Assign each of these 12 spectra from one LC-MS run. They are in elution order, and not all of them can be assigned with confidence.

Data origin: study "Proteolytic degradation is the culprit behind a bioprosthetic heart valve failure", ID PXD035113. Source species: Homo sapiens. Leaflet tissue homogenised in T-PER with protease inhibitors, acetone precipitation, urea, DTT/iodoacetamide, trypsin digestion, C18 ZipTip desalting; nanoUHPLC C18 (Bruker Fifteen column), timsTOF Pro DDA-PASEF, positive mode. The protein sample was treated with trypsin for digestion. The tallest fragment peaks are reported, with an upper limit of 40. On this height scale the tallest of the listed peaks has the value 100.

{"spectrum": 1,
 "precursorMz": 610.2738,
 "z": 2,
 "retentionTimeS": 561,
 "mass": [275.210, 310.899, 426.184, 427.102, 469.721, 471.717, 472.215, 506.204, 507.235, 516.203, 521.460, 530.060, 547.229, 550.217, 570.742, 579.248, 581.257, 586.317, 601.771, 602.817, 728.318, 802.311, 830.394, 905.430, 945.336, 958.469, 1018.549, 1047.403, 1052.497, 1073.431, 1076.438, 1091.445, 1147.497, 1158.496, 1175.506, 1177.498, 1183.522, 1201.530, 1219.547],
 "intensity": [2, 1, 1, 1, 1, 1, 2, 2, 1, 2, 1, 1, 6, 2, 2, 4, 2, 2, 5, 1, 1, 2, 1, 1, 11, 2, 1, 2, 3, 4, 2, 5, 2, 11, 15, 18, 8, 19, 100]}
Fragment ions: 275.210 -> y2 | 958.469 -> y8 | 945.336 -> b8 | 1073.431 -> b9 | 586.317 -> y5-NH3 | 601.771 -> precursor-NH3++ | 1219.547 -> precursor
Candidate sequences:
1) C[+57.0215]TEGFNVDKK and a sodium ion in place of a proton (+21.982 Da), position not fixed by the fragments - 0.40
Neutral mass: 1218.533 Da

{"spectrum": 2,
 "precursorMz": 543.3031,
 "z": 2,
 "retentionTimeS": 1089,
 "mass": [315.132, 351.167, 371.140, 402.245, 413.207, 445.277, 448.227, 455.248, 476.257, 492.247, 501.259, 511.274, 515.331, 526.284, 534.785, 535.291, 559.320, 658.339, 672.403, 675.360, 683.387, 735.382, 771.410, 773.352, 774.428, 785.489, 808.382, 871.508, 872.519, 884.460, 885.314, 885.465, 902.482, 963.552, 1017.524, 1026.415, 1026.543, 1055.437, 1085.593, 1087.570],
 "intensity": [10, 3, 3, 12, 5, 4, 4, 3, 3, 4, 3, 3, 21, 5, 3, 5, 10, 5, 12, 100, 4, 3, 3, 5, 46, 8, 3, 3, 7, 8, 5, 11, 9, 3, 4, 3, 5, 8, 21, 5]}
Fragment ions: 445.277 -> y4 | 559.320 -> y5 | 672.403 -> y6 | 785.489 -> y7 | 872.519 -> y8 | 534.785 -> precursor-NH3++ | 1085.593 -> precursor
Candidate sequences:
1) SS[-18.0106]GSLLNNAIK - 0.20
2) S[-18.0106]SGSLLNNAIK - 0.20
Too few site-determining ions to place the modification firmly.
Neutral mass: 1084.592 Da

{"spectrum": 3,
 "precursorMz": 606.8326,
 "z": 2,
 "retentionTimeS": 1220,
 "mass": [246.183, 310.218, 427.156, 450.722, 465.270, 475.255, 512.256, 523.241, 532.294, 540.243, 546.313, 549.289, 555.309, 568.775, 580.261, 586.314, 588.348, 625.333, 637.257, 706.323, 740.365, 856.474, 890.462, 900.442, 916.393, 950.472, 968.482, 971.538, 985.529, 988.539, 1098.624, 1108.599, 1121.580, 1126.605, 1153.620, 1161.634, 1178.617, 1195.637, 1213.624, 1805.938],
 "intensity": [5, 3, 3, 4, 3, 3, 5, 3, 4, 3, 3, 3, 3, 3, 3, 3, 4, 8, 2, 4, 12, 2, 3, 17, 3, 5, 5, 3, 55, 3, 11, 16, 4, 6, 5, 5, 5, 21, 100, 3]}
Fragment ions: 246.183 -> y2 | 985.529 -> y9 | 1098.624 -> y10 | 625.333 -> b6-H2O | 740.365 -> b7-NH3 | 950.472 -> b9-NH3
Candidate sequences:
1) NILTSNNID[-18.0106]VK - 0.10
2) NILT[-18.0106]SNNIDVK - 0.10
3) NILTS[-18.0106]NNIDVK - 0.05
Too few site-determining ions to place the modification firmly.
Neutral mass: 1211.651 Da

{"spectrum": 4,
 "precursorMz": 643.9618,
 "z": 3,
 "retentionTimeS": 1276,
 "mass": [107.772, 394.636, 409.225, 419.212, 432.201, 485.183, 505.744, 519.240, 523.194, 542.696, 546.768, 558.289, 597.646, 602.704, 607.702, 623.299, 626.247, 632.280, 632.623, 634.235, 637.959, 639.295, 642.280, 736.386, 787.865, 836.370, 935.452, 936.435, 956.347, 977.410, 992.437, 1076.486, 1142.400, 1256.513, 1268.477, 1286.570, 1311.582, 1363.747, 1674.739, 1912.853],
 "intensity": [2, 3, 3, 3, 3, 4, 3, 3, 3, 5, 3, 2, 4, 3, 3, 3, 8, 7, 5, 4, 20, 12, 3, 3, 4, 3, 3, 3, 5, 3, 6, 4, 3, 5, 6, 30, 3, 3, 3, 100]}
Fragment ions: 409.225 -> y3 | 977.410 -> y7 | 1076.486 -> y8 | 1286.570 -> y10-H2O | 836.370 -> b7-H2O | 935.452 -> b8-H2O | 936.435 -> b8-NH3 | 637.959 -> precursor-H2O+++
Candidate sequences:
1) QQTHMLDVMQDH[+57.0215]FSR - 0.20
2) QQTHMLDVMQD[+57.0215]HFSR - 0.10
3) QQTHMLDVM[+57.0215]QDHFSR - 0.10
Too few site-determining ions to place the modification firmly.
Neutral mass: 1928.864 Da

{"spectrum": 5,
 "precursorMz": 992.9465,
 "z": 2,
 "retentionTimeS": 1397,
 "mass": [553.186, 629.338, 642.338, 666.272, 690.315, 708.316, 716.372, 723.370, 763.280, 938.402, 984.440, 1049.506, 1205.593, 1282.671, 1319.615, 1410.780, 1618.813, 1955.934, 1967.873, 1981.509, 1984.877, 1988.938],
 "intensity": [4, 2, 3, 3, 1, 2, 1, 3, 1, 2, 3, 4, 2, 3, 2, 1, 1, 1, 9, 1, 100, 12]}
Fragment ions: 723.370 -> y7 | 1049.506 -> y9 | 1205.593 -> y11 | 553.186 -> b5 | 666.272 -> b6 | 763.280 -> b7-NH3 | 984.440 -> precursor-NH3++
Candidate sequences:
1) C[+39.9949]HSANLNGVYYSGPYTAK - 0.35
Neutral mass: 1983.878 Da

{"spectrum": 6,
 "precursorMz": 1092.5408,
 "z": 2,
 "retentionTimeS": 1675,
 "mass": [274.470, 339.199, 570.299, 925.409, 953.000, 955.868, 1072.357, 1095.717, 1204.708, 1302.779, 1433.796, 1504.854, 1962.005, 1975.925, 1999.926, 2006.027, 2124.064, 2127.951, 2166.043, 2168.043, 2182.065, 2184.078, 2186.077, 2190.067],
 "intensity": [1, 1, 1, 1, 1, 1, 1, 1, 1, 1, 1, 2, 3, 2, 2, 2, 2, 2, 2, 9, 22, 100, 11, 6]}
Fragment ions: 1999.926 -> y19 | 1433.796 -> b14 | 1504.854 -> b15 | 953.000 -> b19++ | 2006.027 -> b20 | 2184.078 -> precursor
Candidate sequences:
1) LAGKPTHVNVSVVMAEVDGTC[+57.0215] - 0.75
Neutral mass: 2183.067 Da

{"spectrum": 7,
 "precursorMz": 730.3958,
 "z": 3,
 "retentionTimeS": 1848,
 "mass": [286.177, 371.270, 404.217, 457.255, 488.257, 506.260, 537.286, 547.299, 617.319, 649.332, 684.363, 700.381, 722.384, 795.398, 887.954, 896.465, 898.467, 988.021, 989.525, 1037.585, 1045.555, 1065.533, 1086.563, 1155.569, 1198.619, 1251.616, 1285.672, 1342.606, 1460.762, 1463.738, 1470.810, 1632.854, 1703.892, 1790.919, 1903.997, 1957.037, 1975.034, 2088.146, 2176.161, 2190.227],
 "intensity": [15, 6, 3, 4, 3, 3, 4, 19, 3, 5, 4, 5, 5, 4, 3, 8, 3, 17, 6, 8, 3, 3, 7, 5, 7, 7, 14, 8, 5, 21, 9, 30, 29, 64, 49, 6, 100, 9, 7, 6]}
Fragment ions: 547.299 -> y4 | 684.363 -> y5 | 457.255 -> y7++ | 1198.619 -> y10 | 1285.672 -> y11 | 1632.854 -> y14 | 1703.892 -> y15 | 1790.919 -> y16 | 1903.997 -> y17 | 1975.034 -> y18 | 988.021 -> y18++ | 2088.146 -> y19 | 286.177 -> b3 | 896.465 -> y7-NH3 | 506.260 -> y8-NH3++ | 1957.037 -> y18-H2O
Candidate sequences:
1) TLAISAYALSLGDKTHPQFR - 0.99
Precursor mass error: +0.7 ppm
Share of listed intensity explained: 73%
Organism: Homo sapiens
Neutral mass: 2188.166 Da
Order not fixed by the main ion series: Y7-L9, L11-D13, K14-T15, P17-R20

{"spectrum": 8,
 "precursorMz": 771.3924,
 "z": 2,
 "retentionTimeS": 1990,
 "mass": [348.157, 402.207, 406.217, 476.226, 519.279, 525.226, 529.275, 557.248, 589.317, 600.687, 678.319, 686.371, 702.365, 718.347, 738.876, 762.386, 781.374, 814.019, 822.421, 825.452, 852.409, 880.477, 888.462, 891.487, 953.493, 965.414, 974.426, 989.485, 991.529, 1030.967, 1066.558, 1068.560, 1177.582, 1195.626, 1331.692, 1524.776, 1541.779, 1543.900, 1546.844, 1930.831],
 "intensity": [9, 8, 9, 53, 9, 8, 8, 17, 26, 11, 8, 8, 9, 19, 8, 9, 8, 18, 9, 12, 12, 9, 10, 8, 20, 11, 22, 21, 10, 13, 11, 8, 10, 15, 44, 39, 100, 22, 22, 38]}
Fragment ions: 406.217 -> y3 | 953.493 -> y8 | 1066.558 -> y9 | 1331.692 -> y11 | 476.226 -> b4 | 589.317 -> b5 | 718.347 -> b6 | 888.462 -> b8 | 1177.582 -> y10-NH3 | 762.386 -> precursor-H2O++
Candidate sequences:
1) LN[-17.0265]HQLEGLTFQMK - 0.55
2) LNHQ[-17.0265]LEGLTFQMK - 0.20
Too few site-determining ions to place the modification firmly.
Neutral mass: 1540.770 Da

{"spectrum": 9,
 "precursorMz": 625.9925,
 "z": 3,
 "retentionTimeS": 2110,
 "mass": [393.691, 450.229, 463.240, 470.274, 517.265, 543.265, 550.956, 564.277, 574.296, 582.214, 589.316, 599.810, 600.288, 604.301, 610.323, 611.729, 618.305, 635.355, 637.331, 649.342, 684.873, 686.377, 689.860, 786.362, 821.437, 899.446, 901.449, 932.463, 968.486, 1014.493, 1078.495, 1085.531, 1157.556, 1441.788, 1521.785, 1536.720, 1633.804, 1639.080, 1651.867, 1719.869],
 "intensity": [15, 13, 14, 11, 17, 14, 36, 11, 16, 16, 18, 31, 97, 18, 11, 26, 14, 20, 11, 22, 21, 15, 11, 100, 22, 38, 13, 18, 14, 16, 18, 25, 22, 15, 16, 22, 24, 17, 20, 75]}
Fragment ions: 600.288 -> y5 | 786.362 -> y6 | 393.691 -> y6++ | 899.446 -> y7 | 450.229 -> y7++ | 1085.531 -> y8 | 543.265 -> y8++ | 599.810 -> y9++ | 649.342 -> y10++ | 684.873 -> y11++ | 550.956 -> y14+++ | 1719.869 -> y15 | 1633.804 -> y14-NH3 | 470.274 -> int AVLW
Candidate sequences:
1) VGS[-18.0106]PNAAVLWLWSSHNR - 0.80
Neutral mass: 1874.956 Da

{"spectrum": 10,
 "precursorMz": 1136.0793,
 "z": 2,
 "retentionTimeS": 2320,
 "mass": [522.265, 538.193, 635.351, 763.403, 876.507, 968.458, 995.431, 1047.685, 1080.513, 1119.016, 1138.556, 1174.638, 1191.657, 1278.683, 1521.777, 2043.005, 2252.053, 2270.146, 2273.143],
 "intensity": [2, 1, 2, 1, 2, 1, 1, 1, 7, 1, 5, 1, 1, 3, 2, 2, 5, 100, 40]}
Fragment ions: 1080.513 -> y9 | 522.265 -> b5 | 635.351 -> b6 | 763.403 -> b7 | 876.507 -> b8 | 1191.657 -> b11
Candidate sequences:
1) DGHVILQLN[+0.9840]SIPSSDFLC[+57.0215]VR - 0.40
Neutral mass: 2270.144 Da

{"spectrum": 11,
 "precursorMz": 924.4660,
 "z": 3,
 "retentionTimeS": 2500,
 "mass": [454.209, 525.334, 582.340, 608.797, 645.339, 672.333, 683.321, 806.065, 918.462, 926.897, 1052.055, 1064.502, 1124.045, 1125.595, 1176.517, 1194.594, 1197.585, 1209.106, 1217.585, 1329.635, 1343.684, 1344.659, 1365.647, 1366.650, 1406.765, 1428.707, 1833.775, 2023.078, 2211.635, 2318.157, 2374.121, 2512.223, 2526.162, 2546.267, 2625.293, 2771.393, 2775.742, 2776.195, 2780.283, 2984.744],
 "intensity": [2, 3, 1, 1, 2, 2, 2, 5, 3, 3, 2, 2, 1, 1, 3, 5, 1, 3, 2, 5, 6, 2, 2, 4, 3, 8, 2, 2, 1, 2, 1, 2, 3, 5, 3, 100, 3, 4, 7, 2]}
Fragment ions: -
Candidate sequences: no confident match
Neutral mass: 2770.376 Da

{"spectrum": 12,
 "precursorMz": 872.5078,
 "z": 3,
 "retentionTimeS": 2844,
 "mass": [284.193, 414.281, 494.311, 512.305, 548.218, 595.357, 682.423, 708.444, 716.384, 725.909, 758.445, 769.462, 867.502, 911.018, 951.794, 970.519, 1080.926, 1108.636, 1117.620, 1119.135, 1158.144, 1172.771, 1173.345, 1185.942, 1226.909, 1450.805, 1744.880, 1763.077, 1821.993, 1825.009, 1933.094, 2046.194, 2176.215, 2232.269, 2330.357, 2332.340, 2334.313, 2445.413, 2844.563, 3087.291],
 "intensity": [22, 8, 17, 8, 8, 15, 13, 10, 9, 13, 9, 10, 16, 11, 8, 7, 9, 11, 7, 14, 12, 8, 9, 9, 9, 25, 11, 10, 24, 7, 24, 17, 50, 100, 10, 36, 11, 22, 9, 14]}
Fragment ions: 494.311 -> y4 | 595.357 -> y5 | 708.444 -> y6 | 1450.805 -> y13 | 725.909 -> y13++ | 867.502 -> y16++ | 911.018 -> y17++ | 2176.215 -> y20 | 2332.340 -> y22 | 2445.413 -> y23 | 284.193 -> b3 | 682.423 -> b7 | 1108.636 -> y21-NH3++ | 1158.144 -> y22-NH3++
Candidate sequences:
1) GLLVGEILSAVLSQEGIN[+0.9840]ILTHLPK - 0.60
2) GLLVGEILSAVLSQ[+0.9840]EGINILTHLPK - 0.25
Too few site-determining ions to place the modification firmly.
Organism: Homo sapiens
Neutral mass: 2614.502 Da